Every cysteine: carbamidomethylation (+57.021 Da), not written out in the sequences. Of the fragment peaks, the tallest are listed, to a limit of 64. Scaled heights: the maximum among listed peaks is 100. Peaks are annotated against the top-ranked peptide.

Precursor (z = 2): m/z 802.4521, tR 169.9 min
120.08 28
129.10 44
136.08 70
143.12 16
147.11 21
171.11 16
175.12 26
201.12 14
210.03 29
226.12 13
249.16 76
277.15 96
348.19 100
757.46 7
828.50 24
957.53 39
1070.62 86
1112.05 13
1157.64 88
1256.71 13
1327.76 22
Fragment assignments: 147.11 (y1); 757.46 (y7); 828.50 (y8); 957.53 (y9); 1070.62 (y10); 1157.64 (y11); 1256.71 (y12); 1327.76 (y13); 277.15 (b2); 348.19 (b3); 129.10 (y1-H2O); 249.16 (a2); 143.12 (int AV-CO); 171.11 (int AV); 201.12 (int SL); 136.08 (immonium Y)
Putative IDs: {"IYAVSLEAAQQAIVK": "high, 99%"}
PTMs: none; Elemental formula: C73H122N18O22; Calculated monoisotopic mass: 1602.8981 Da; Explained intensity: 87%; Bond coverage: 8 of 14; From protein: Transcriptional regulator, TetR family (PP_2806, Q88J43); Protein positions: 123-137

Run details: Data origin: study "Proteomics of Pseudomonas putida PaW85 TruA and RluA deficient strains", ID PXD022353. The sample was taken from Pseudomonas putida KT2440. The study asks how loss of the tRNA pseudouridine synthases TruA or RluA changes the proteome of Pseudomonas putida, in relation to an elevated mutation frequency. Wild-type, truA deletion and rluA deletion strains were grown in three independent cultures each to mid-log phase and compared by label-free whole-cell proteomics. Recorded for this sample: strain: PaW85 (KT2440 isogenic); material: whole cells; genotype: rluA deletion; medium: M9 glucose + casamino acids; time: mid-log phase. The peptides come from proteins digested with trypsin. Data were collected on LTQ Orbitrap XL.